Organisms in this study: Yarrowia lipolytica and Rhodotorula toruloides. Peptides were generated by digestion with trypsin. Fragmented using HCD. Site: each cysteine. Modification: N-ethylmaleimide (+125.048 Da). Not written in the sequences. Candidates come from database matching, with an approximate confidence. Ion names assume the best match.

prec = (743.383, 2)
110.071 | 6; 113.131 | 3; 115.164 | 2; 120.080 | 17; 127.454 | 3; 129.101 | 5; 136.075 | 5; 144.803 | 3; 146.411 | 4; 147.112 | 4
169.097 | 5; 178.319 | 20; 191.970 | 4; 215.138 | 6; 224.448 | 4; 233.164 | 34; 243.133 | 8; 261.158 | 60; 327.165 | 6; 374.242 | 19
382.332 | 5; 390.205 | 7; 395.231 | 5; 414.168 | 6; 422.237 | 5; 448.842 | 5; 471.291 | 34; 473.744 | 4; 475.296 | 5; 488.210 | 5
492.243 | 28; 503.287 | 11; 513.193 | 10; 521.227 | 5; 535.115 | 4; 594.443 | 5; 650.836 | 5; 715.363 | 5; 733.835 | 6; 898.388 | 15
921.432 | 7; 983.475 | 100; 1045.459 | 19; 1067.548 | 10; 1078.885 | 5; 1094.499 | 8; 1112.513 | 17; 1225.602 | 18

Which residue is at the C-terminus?
That is lysine (K).

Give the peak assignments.
* 120.080 = immonium F
* 129.101 = y1-H2O
* 147.112 = y1
* 215.138 = int LE-CO
* 233.164 = a2
* 243.133 = int LE
* 261.158 = b2
* 374.242 = b3
* 471.291 = y4
* 492.243 = y9++
* 503.287 = b4
* 513.193 = int PNADD
* 983.475 = y9
* 1094.499 = b10-H2O
* 1112.513 = b10
* 1225.602 = b11

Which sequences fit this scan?
LFLEPNADDPLNK
Confidence: secure, 99%

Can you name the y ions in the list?
y1, y4 and y9.